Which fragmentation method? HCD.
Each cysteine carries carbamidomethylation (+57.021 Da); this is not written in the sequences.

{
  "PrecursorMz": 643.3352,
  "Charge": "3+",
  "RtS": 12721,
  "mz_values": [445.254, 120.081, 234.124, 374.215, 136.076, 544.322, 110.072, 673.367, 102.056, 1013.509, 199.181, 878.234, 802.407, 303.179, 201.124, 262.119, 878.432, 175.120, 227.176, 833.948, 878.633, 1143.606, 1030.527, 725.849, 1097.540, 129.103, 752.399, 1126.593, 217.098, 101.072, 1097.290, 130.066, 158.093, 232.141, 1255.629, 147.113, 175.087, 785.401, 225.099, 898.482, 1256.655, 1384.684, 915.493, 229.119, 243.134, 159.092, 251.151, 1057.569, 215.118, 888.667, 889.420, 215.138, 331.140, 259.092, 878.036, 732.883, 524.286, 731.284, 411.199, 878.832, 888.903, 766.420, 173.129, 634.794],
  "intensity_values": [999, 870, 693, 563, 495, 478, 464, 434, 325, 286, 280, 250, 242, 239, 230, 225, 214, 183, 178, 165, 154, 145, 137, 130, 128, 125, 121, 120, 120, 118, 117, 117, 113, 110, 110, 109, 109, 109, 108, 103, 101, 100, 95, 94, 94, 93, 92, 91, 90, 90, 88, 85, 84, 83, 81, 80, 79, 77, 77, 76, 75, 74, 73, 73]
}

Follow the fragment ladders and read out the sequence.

The precursor has m/z 643.3352 and charge 3+, which gives a neutral mass of 1926.984 Da.

Reading from the C-terminal end, the y series starts at water plus a proton (19.018):
y1 175.120: +156.102 = R
y2 232.141: +57.021 = G
y3 303.179: +71.038 = A
y4 374.215: +71.036 = A
y5 445.254: +71.039 = A
y6 544.322: +99.068 = V
y7 673.367: +129.045 = E
y8 802.407: +129.040 = E
y9 915.493: +113.086 = L/I
y10 1030.527: +115.034 = D
y11 1143.606: +113.079 = L/I
End of the y ladder to MH+: 784.39 = a gap, left open

b series, read from the N-terminus, beginning at a proton (1.007):
b2 262.119: +261.112 = a gap consistent with F + N
b? 785.401: +523.282 = a gap, left open
b? 898.482: +113.081 = L/I
b? 1013.509: +115.027 = D
b? 1126.593: +113.084 = L/I
b? 1255.629: +129.036 = E
b? 1384.684: +129.055 = E

From these steps alone: (261.112 Da)(523.282 Da)LDLEEVAAAGR. Leu and Ile weigh the same, so both are written L.

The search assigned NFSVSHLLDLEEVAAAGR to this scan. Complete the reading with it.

261.112 Da is NF, whose residues add up to 261.111.
523.282 Da is SVSHL, whose residues add up to 523.275.
The whole peptide comes to 1926.980 Da, against 1926.984 measured.

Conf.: 0.99
Peak labels:
y_1	175.120
y_2	232.141
y_3	303.179
y_4	374.215
y_5	445.254
y_6	544.322
y_7	673.367
y_8	802.407
y_9	915.493
y_10	1030.527
y_11	1143.606
y_16++	833.948
b_2	262.119
b_7	785.401
b_8	898.482
b_9	1013.509
b_10	1126.593
b_11	1255.629
b_12	1384.684
y_1-NH3	158.093
y_2-NH3	215.118
b_3-H2O	331.140
a_2	234.124
internal LL-CO	199.181
internal LD-CO	201.124
internal LE-CO	215.138
internal SH	225.099
internal LL	227.176
internal LD	229.119
internal LE	243.134
internal HL	251.151
internal EE	259.092
internal SVSH	411.199
E immonium	102.056
H immonium	110.072
F immonium	120.081